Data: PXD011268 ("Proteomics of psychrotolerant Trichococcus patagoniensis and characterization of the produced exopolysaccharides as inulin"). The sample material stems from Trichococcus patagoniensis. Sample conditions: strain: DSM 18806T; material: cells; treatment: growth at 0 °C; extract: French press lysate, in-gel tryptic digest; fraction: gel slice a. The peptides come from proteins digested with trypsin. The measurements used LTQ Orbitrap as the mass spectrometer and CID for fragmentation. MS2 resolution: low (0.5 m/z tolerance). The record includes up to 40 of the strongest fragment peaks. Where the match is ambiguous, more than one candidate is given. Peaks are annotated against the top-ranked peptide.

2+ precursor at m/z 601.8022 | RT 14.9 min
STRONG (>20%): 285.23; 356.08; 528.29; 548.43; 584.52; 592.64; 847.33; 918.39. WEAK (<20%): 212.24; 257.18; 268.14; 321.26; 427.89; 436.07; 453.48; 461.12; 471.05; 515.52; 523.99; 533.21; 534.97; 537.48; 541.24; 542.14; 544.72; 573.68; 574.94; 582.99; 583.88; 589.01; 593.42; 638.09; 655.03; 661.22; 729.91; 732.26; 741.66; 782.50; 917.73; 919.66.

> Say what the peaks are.
  257.18 a2
  285.23 b2
  356.08 b3
  461.12 y4
  471.05 b4
  528.29 y10++
  542.14 b5
  548.43 y5
  592.64 parent-H2O++
  661.22 y6
  732.26 y7
  847.33 y8
  918.39 y9

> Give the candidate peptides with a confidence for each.
FHADAISQTGR (almost certain)

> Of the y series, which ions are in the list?
y4, y5, y6, y7, y8, y9 and y10.

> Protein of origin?
DNA gyrase subunit A (gyrA, A0A2T5IIJ2), residues 779 to 789.

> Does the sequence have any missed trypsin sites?
The peptide contains none.

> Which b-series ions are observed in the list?
b2, b3, b4 and b5.